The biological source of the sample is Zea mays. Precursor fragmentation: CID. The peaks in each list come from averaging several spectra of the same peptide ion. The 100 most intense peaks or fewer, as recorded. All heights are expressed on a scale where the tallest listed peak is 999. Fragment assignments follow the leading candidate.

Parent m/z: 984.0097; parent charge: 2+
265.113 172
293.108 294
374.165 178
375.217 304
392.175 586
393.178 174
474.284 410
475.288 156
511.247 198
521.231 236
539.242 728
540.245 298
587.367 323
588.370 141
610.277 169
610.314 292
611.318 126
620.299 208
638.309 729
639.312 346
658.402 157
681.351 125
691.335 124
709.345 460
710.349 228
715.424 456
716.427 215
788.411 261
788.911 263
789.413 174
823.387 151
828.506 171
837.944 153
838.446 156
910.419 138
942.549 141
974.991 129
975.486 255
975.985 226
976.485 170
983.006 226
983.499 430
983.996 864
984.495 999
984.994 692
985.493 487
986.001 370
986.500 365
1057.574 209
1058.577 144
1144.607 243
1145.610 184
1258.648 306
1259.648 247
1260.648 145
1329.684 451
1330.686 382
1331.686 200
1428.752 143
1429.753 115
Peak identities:
265.113: a2
293.108: b2
374.165: b3-H2O
375.217: y3
392.175: b3
393.178: b3 iso1
474.284: y4
475.288: y4 iso1
511.247: a4
521.231: b4-H2O
539.242: b4
540.245: b4 iso1
587.367: y5
588.370: y5 iso1
610.314: a5
611.318: a5 iso1
620.299: b5-H2O
638.309: b5
639.312: b5 iso1
658.402: y6
681.351: a6
691.335: b6-H2O
709.345: b6
710.349: b6 iso1
715.424: y7
716.427: y7 iso1
788.411: y15²⁺
788.911: y15²⁺ iso1
789.413: y15²⁺ iso2
823.387: b7
828.506: y8
837.944: y16²⁺
838.446: y16²⁺ iso1
910.419: b8
942.549: y9
974.991: precursor-H2O²⁺
975.486: precursor-NH3²⁺
975.985: precursor-NH3²⁺ iso1
976.485: precursor-NH3²⁺ iso2
983.996: precursor²⁺
984.495: precursor²⁺ iso1
984.994: precursor²⁺ iso2
985.493: precursor²⁺ iso3
1057.574: y10
1058.577: y10 iso1
1144.607: y11
1145.610: y11 iso1
1258.648: y12
1259.648: y12 iso1
1260.648: y12 iso2
1329.684: y13
1330.686: y13 iso1
1331.686: y13 iso2
1428.752: y14
1429.753: y14 iso1
Matches: {"EYVFVANSDNLGAIVDIK": "99%"}
Molecular formula: C89H139N21O29 | Monoisotopic mass: 1966.0048 Da | Bond coverage: 14 of 17 | Stretches of unproven order: E1-Y2, D16-K18